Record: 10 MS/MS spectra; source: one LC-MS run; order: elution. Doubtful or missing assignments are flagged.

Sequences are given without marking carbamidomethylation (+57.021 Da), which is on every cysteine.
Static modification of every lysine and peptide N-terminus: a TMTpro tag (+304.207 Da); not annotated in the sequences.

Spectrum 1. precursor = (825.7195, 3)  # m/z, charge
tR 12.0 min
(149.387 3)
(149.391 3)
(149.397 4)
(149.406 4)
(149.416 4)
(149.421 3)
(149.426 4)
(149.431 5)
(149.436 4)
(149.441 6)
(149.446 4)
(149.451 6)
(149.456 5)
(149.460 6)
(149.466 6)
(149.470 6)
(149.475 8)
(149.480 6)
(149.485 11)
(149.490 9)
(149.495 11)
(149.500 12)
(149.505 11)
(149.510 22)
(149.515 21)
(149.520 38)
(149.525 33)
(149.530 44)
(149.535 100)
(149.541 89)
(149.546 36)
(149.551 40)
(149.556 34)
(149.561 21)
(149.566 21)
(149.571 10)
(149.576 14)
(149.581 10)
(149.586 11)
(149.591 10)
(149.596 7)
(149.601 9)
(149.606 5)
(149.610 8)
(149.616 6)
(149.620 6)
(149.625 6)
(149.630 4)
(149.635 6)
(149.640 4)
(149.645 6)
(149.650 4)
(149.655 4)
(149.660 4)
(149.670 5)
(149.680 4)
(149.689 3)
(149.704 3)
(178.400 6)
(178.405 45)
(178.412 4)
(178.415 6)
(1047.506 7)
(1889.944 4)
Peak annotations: 1047.506 y(10)
Rank 1: M(ox)SPMGTASGSNSPTSDSASVQR (prob. 55%); another sequence or form (prob. 45%)

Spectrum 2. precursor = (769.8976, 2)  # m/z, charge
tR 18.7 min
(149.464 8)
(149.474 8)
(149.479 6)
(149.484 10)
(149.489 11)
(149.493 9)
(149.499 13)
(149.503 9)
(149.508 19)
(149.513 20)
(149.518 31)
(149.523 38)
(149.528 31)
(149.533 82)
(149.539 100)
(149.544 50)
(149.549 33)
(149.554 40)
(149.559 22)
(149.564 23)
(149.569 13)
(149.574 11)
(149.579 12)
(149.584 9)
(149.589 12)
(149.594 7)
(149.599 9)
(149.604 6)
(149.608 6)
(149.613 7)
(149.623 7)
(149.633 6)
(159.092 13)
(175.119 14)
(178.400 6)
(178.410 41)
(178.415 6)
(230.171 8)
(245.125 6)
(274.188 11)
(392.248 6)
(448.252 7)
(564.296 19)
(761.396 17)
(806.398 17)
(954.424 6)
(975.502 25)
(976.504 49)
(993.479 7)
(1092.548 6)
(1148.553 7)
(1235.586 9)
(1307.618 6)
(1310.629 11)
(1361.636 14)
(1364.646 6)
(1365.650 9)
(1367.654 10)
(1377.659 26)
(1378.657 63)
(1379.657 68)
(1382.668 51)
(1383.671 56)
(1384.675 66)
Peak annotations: 159.092 Imm-W | 175.119 y(1) | 245.125 y(2)-NH3 | 392.248 b(1) | 448.252 y(4) | 564.296 b(3) | 806.398 b(5) | 975.502 y(8)
Rank 1: SGDQNWVSVSR (prob. 90%)
Mods: only the fixed ones
Explained intensity: 8%
From protein: Bromodomain-containing protein 8 (BRD8, Q9H0E9)

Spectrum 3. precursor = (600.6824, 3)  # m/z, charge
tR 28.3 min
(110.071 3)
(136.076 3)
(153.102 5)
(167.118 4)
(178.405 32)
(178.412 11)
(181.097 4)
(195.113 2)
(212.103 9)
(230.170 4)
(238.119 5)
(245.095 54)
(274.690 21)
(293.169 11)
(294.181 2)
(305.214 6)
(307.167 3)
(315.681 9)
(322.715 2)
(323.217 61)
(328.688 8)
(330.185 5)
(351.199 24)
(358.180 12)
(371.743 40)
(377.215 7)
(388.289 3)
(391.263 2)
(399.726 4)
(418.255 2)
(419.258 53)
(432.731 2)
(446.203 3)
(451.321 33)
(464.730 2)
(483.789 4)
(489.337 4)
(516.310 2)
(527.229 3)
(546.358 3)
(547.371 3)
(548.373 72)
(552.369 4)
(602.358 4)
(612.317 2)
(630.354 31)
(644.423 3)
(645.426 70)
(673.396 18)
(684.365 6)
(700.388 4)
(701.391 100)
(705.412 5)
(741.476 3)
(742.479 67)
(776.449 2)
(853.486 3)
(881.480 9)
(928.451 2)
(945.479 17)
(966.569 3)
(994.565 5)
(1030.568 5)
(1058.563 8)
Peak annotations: 167.118 int. PP-CO | 195.113 int. PP | 212.103 int. PN | 245.095 int. PM(ox) | 274.690 y(2)++ | 305.214 cleaved tag | 323.217 y(3)++ | 358.180 int. PM(ox)L | 371.743 y(4)++ | 391.263 a(1) | 419.258 b(1) | 451.321 y(1) | 516.310 b(2) | 527.229 int. PNAPM(ox) | 548.373 y(2) | 602.358 a(3) | 630.354 b(3) | 645.426 y(3) | 673.396 a(4) | 684.365 b(4)-NH3 | 701.391 b(4) | 742.479 y(4) | 881.480 b(6)-CH4SO | 928.451 b(6)-NH3 | 945.479 b(6) | 994.565 b(7)-CH4SO | 1030.568 a(7) | 1058.563 b(7)
Rank 1: NPNAPM(ox)LPPPK (prob. 99%)
Mods: oxidation on M6
Explained intensity: 78%
From protein: U2 snRNP-associated SURP motif-containing protein (U2SURP, O15042)

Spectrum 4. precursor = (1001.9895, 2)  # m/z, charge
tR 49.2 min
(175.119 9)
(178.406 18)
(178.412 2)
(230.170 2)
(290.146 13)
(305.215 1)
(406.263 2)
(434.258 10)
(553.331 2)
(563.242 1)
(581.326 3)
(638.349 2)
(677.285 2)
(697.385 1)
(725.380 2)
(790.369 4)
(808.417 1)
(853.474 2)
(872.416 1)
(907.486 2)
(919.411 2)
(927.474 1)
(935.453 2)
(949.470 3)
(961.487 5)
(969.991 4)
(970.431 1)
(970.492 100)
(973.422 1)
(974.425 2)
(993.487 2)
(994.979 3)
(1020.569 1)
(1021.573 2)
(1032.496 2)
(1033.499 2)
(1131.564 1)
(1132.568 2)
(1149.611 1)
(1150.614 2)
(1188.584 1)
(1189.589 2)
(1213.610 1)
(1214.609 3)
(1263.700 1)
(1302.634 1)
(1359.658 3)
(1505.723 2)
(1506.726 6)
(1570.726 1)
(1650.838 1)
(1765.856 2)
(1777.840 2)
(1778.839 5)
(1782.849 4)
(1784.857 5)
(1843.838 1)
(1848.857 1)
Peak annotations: 175.119 y(1) | 290.146 y(2) | 305.215 cleaved tag | 406.263 a(1) | 434.258 b(1) | 553.331 a(2) | 563.242 y(5) | 581.326 b(2) | 638.349 b(3) | 677.285 y(6) | 697.385 a(4) | 725.380 b(4) | 790.369 y(7) | 808.417 b(5)-CH4SO | 872.416 b(5) | 907.486 b(6)-CH4SO | 919.411 y(8) | 969.991 precursor-CH4SO++ | 1020.569 b(7)-CH4SO | 1021.573 b(7)-CH4SO isotope | 1032.496 y(9) | 1033.499 y(9) isotope | 1131.564 y(10) | 1132.568 y(10) isotope | 1149.611 b(8)-CH4SO | 1213.610 b(8) | 1214.609 y(11)-CH4SO | 1505.723 y(14)-CH4SO
Rank 1: EFGSM(ox)VLELNASDDR (prob. 99%)
Mods: oxidation on M5
Explained intensity: 30%
From protein: Replication factor C subunit 5 (RFC5, P40937)

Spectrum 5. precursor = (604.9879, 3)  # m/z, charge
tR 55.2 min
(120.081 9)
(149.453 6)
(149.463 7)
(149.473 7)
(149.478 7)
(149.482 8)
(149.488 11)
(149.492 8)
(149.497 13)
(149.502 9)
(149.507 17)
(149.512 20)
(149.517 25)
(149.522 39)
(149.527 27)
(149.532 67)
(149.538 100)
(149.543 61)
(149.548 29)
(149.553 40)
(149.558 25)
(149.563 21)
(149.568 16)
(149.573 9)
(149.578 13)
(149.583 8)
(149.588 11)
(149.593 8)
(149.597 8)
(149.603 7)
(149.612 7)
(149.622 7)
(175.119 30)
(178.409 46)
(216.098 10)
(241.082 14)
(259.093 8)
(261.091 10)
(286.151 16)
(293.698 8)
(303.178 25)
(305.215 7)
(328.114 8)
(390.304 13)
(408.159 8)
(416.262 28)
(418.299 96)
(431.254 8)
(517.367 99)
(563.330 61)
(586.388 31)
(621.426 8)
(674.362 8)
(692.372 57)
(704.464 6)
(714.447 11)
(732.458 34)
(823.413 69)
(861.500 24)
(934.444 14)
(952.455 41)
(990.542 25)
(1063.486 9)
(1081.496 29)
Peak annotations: 120.081 Imm-F | 175.119 y(1) | 216.098 int. SQ | 241.082 int. EE-H2O | 259.093 int. EE | 261.091 int. EM | 286.151 y(2)-NH3 | 303.178 y(2) | 305.215 cleaved tag | 390.304 a(1) | 408.159 int. MEF | 416.262 y(3) | 418.299 b(1) | 517.367 b(2) | 563.330 y(4) | 586.388 b(3)-H2O | 674.362 y(5)-H2O | 692.372 y(5) | 704.464 a(4) | 714.447 b(4)-H2O | 732.458 b(4) | 823.413 y(6) | 861.500 b(5) | 934.444 y(7)-H2O | 952.455 y(7) | 990.542 b(6) | 1063.486 y(8)-H2O | 1081.496 y(8)
Rank 1: LVSQEEMEFIQR (prob. 99%)
Mods: only the fixed ones
Explained intensity: 52%
From protein: Alpha-ketoglutarate dehydrogenase component 4 (KGD4, P82909)

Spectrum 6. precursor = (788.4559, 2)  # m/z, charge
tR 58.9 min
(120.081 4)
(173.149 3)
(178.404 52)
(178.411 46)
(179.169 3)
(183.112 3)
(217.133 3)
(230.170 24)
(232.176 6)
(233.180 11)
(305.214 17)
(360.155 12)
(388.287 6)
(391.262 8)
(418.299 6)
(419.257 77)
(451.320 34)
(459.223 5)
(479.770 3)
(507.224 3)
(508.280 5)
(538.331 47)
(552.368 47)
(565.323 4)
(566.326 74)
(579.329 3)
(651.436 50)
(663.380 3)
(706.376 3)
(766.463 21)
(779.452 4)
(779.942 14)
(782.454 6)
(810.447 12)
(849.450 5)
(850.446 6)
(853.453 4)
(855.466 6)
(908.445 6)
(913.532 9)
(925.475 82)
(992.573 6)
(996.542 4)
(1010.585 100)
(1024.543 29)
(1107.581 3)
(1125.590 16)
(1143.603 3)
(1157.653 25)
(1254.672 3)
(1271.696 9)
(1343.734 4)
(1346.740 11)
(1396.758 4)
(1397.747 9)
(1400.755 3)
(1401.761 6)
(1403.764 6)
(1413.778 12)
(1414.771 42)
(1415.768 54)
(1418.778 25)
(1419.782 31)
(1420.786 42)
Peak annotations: 120.081 Imm-F | 305.214 cleaved tag | 360.155 int. PFD | 391.262 a(1) | 419.257 b(1) | 451.320 y(1) | 459.223 int. PFDV | 507.224 int. FPFD | 538.331 a(2) | 552.368 y(2) | 566.326 b(2) | 579.329 y(7)++ | 651.436 y(3) | 663.380 b(3) | 766.463 y(4) | 779.452 precursor-H2O++ | 779.942 precursor-NH3++ | 782.454 a(4) | 810.447 b(4) | 908.445 b(5)-NH3 | 913.532 y(5) | 925.475 b(5) | 992.573 y(6)-H2O | 996.542 a(6) | 1010.585 y(6) | 1024.543 b(6) | 1107.581 b(7)-H2O | 1125.590 b(7) | 1157.653 y(7)
Rank 1: NFPFDVTK (prob. 99%)
Mods: only the fixed ones
Explained intensity: 61%
From protein: RNA-binding protein 12B (RBM12B, Q8IXT5)

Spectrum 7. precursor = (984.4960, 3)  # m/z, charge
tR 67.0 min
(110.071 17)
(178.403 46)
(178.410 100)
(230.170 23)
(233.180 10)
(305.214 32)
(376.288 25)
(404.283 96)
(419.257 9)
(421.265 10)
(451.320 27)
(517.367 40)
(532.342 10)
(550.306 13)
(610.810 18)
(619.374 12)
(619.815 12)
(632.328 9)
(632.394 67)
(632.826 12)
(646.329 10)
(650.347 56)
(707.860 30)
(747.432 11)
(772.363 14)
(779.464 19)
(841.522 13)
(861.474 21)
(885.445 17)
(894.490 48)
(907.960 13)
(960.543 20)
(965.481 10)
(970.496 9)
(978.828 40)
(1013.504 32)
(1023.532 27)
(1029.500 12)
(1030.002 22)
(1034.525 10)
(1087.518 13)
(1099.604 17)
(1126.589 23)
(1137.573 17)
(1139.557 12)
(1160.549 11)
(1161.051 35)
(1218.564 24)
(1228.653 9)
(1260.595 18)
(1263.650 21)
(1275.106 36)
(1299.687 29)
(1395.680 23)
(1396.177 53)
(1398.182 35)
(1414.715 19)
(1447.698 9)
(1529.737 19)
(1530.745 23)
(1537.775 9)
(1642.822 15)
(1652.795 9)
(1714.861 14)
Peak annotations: 305.214 cleaved tag | 376.288 a(1) | 404.283 b(1) | 421.265 y(4)++ | 451.320 y(1) | 517.367 b(2) | 550.306 y(6)++ | 632.394 b(3) | 650.347 y(8)++ | 707.860 y(9)++ | 779.464 b(4) | 841.522 y(4) | 894.490 b(5) | 907.960 y(13)++ | 978.828 precursor-NH3+++ | 1023.532 b(6) | 1029.500 y(15)++ | 1030.002 y(15)++ isotope | 1099.604 y(6) | 1137.573 b(7) | 1160.549 y(17)++ | 1228.653 y(7) | 1299.687 y(8) | 1414.715 y(9) | 1529.737 y(10) | 1530.745 y(10) isotope | 1537.775 b(11) | 1642.822 y(11) | 1652.795 b(12)
Rank 1: VIDFDENTALDDAEEESFRK (prob. 99%)
Mods: only the fixed ones
Explained intensity: 51%
From protein: Reticulocalbin-2 (RCN2, Q14257)

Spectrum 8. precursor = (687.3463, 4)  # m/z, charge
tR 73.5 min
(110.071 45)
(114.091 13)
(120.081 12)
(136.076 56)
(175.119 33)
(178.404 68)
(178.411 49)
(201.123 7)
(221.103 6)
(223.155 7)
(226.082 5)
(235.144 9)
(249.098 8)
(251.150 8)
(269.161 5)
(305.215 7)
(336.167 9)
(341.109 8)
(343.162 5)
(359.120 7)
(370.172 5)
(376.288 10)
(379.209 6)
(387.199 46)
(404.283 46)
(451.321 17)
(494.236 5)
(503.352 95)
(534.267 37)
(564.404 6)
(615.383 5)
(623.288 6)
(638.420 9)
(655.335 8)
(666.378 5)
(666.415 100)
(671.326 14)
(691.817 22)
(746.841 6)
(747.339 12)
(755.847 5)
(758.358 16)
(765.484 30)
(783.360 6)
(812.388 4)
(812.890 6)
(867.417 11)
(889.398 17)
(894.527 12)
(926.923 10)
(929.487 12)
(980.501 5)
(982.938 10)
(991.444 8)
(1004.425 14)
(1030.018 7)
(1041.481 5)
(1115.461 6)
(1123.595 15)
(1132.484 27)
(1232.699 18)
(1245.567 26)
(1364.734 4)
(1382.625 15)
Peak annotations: 110.071 Imm-H | 120.081 Imm-F | 136.076 Imm-Y | 175.119 y(1) | 223.155 int. HL-CO | 251.150 int. HL | 305.215 cleaved tag | 336.167 y(5)++ | 341.109 int. END-H2O | 343.162 int. VEN | 359.120 int. END | 370.172 y(3)-NH3 | 376.288 a(1) | 379.209 int. IQH | 387.199 y(3) | 404.283 b(1) | 494.236 int. DIQH | 503.352 b(2) | 534.267 y(4) | 623.288 y(10)++ | 638.420 a(3) | 666.415 b(3) | 671.326 y(5) | 691.817 y(11)++ | 746.841 y(12)-H2O++ | 747.339 y(12)-NH3++ | 755.847 y(12)++ | 758.358 y(6) | 765.484 b(4) | 812.388 y(13)++ | 812.890 y(13)++ isotope | 889.398 y(7) | 894.527 b(5) | 926.923 y(15)++ | 929.487 b(13)++ | 982.938 y(16)-NH3++ | 991.444 y(16)++ | 1004.425 y(8) | 1030.018 b(15)-NH3++ | 1115.461 y(9)-NH3 | 1123.595 b(7) | 1132.484 y(9) | 1245.567 y(10) | 1364.734 b(9) | 1382.625 y(11)
Rank 1: VVYVENDIQHLQDMSHFPDR (prob. 99%)
Mods: only the fixed ones
Explained intensity: 77%
From protein: WD repeat-containing protein 62 (WDR62, O43379)

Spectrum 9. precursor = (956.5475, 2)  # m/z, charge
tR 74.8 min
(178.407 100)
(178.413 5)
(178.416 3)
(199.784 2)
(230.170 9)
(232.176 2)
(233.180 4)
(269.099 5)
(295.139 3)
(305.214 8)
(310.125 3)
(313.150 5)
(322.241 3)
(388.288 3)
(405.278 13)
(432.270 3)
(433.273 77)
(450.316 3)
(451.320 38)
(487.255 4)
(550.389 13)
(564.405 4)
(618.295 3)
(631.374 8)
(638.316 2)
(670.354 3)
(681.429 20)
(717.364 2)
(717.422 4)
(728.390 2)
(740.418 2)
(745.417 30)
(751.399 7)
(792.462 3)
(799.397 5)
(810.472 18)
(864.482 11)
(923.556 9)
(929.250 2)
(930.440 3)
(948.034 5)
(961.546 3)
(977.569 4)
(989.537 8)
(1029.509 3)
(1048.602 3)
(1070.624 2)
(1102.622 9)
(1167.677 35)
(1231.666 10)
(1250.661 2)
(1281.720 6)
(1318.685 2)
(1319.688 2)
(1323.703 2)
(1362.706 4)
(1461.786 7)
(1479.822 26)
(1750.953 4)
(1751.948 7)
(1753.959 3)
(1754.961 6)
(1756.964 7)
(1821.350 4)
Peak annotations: 295.139 int. PTN-H2O | 305.214 cleaved tag | 313.150 int. PTN | 405.278 a(1) | 433.273 b(1) | 451.320 y(1) | 487.255 int. PFLE | 550.389 y(2) | 618.295 int. PFLEM | 631.374 b(3) | 670.354 int. PTNPFL | 681.429 y(3) | 717.364 int. PFLEMV | 717.422 a(4) | 728.390 b(4)-NH3 | 740.418 y(10)++ | 745.417 b(4) | 792.462 y(4)-H2O | 810.472 y(4) | 923.556 y(5) | 948.034 precursor-NH3++ | 961.546 a(6) | 989.537 b(6) | 1070.624 y(6) | 1102.622 b(7) | 1167.677 y(7) | 1231.666 b(8) | 1281.720 y(8) | 1362.706 b(9) | 1461.786 b(10) | 1479.822 y(10)
Rank 1: QPTNPFLEMVK (prob. 99%)
Mods: only the fixed ones
Explained intensity: 63%
From protein: Sister chromatid cohesion protein PDS5 homolog A (PDS5A, Q29RF7)

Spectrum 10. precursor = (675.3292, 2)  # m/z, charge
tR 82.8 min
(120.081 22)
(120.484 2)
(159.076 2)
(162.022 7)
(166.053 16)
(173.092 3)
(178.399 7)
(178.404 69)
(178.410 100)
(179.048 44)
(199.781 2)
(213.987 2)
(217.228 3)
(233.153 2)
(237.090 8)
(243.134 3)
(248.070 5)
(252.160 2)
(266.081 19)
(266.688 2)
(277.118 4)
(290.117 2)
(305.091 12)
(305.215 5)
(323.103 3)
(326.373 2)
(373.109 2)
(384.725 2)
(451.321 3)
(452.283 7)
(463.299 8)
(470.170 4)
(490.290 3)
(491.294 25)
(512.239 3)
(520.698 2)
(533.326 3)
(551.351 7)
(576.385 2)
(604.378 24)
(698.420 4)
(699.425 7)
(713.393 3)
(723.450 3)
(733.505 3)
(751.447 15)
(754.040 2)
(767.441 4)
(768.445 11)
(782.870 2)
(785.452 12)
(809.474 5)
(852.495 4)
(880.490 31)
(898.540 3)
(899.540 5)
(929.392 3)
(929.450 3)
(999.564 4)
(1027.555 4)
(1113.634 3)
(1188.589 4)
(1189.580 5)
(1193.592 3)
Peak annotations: 120.081 Imm-F | 179.048 y(1) | 248.070 y(2)-H2O | 266.081 y(2) | 305.091 y(3)-H2O | 305.215 cleaved tag | 323.103 y(3) | 463.299 a(1) | 470.170 y(4) | 491.294 b(1) | 576.385 a(2) | 604.378 b(2) | 723.450 a(3) | 751.447 b(3) | 852.495 a(4) | 880.490 b(4) | 999.564 a(5) | 1027.555 b(5)
Rank 1: WIFEFGSC (prob. 99%)
Mods: only the fixed ones
Explained intensity: 40%
From protein: Katanin p60 ATPase-containing subunit A1 (KATNA1, O75449)

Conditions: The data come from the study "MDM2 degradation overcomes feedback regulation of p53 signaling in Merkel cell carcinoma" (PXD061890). organism=Homo sapiens. Proteins were cut into peptides with trypsin. Acquired on Orbitrap Fusion Lumos with HCD.